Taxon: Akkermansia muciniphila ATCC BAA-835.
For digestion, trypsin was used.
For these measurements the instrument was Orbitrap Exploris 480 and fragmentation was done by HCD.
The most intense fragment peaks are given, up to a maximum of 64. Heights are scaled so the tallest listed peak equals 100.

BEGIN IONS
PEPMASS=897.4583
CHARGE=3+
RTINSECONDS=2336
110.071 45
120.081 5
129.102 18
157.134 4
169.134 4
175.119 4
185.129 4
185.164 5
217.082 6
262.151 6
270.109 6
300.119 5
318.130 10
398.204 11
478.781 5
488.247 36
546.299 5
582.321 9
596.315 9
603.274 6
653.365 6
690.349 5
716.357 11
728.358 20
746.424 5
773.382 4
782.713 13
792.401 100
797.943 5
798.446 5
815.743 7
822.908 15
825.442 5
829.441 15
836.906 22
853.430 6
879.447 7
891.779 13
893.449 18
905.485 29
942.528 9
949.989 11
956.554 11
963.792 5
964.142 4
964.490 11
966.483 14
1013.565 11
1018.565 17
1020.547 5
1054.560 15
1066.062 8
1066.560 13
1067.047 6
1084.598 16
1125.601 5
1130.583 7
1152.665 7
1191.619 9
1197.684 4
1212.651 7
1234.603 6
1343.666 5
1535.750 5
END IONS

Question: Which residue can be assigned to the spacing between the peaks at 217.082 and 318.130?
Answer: The step is 101.048; threonine (T) has residue mass 101.048 and matches it.

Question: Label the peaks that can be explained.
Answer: 175.12 is y1+ +R; 262.15 is y2+ +S; 792.40 is y8+; 905.49 is y9+ +I; 1018.57 is y10+ +L; 1212.65 is y12+ +GH; 1066.06 is y20++; 1130.58 is y21++ +E; 217.08 is b2+ +TD; 318.13 is b3+ +T; 1234.60 is b11+; 1535.75 is b14+ +IMG; 836.91 is b15++ +H; 893.45 is b16++ +L; 949.99 is b17++ +I; 300.12 is b3-H2O+; 891.78 is precursor-NH3+++; 110.07 is imm. H; 120.08 is imm. F; 1066.56 is y20++ isotope

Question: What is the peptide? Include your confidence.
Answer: {"TDTLEGFKENVIMGHLIPAGTGFSR": "99%"}

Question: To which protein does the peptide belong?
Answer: DNA-directed RNA polymerase subunit beta' (rpoC, B2UQY1), residues 1332 to 1356.

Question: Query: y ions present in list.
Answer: y1, y2, y8, y9, y10, y12, y20 and y21.

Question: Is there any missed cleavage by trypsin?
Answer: 1, C-terminal to K8.